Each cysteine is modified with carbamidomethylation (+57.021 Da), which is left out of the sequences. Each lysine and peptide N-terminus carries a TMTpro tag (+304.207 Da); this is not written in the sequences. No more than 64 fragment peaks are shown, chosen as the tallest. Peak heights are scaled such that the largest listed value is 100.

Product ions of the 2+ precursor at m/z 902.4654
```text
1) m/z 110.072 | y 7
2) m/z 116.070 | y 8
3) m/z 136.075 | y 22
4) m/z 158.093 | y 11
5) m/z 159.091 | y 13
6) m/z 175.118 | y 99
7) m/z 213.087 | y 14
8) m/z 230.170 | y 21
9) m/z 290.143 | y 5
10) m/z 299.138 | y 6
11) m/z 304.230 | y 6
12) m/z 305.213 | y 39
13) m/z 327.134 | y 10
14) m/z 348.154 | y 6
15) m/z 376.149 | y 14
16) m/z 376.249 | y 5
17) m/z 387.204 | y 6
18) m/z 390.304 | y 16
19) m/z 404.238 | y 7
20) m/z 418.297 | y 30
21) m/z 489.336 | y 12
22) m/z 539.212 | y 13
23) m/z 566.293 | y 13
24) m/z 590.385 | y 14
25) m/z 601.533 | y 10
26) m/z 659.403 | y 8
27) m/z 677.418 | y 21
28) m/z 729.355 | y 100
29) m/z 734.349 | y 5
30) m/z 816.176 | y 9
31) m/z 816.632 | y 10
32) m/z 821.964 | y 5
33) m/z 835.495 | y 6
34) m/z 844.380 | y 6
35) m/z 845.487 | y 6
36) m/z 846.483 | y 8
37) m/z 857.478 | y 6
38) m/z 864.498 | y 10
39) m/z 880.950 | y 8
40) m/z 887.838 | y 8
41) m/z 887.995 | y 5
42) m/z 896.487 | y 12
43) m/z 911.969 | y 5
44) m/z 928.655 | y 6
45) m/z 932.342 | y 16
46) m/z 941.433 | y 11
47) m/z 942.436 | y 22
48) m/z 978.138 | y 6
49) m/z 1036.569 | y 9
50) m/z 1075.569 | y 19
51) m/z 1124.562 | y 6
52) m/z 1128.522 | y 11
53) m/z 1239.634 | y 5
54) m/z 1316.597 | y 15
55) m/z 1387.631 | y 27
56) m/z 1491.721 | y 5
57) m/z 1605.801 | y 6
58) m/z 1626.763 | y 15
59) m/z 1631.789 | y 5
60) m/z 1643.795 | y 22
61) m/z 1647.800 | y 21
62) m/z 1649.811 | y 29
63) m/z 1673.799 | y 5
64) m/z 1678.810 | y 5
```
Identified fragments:
136.075,Imm-Y
158.093,y1-NH3
159.091,Imm-W
175.118,y1
213.087,int PD
290.143,y2
299.138,int YY-CO
305.213,tag ion
327.134,int YY
376.149,int PDY
390.304,a1
418.297,b1
489.336,b2
539.212,int PDYY
566.293,y4
590.385,b3
659.403,b4-H2O
677.418,b4
729.355,y5
844.380,y6
845.487,b5-H2O
941.433,y7
1075.569,b7
Call: LATSWPDYYIDR
Assignment confidence: secure, 99%
Close rivals: none close
Molecular formula: C78[13C]7H123N17[15N]2O24 | Precursor error: -0.1 ppm | Explained intensity: 55% | Bonds covered: 10 of 11 | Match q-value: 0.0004 | From protein: Disheveled-associated activator of morphogenesis 2 (DAAM2, Q86T65) | Position in protein: 94-105 | Protein's organism: Homo sapiens

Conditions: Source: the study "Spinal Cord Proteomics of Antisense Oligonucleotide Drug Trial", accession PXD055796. The biological material was derived from Homo sapiens. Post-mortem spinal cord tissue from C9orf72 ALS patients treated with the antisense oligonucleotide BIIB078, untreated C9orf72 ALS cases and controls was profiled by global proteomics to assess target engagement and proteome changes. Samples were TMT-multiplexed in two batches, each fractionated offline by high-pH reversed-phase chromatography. Recorded for this sample: run type: fraction series; material: spinal cord tissue; extract: high-pH reversed-phase peptide fraction; fraction: 86. Protease used: trypsin. Measured on Orbitrap Astral (HCD).